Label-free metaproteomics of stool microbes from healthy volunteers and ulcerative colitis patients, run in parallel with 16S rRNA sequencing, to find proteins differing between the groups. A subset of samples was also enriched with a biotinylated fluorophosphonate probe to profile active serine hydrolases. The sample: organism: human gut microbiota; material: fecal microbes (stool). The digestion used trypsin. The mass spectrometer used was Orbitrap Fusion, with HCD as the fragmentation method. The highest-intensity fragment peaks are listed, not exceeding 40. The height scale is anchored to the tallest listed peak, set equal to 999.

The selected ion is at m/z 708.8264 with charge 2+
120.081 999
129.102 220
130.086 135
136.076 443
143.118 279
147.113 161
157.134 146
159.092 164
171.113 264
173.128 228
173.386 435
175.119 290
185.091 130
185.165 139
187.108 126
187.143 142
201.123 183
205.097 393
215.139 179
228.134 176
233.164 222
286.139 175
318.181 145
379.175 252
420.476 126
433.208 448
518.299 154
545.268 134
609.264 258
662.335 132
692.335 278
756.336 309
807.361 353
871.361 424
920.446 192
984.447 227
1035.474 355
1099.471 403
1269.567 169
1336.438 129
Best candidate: FGLDLDFTEGM[Oxidation]R [high, 99%]
Modified residues: oxidation on M11; Chemical formula: C62H93N15O21S; Calculated mass: 1415.6391 Da; Error: -0.6 ppm; Cleavages seen: 9 of 11; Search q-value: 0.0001; Measured neutral mass: 1415.638 Da; Order not fixed by the main ion series: T8-E9, G10-M11
Peak labels: 120.081 (immonium F) | 433.208 (b4) | 871.361 (y7) | 1099.471 (y9) | 205.097 (b2) | 1035.474 (y9-CH4SO) | 807.361 (y7-CH4SO) | 756.336 (y6) | 175.119 (y1) | 143.118 (internal GL-CO) | 692.335 (y6-CH4SO) | 171.113 (internal GL) | 609.264 (y5) | 379.175 (y3) | 984.447 (y8) | 920.446 (y8-CH4SO) | 286.139 (internal GLD) | 1269.567 (y11) | 318.181 (b3) | 545.268 (y5-CH4SO)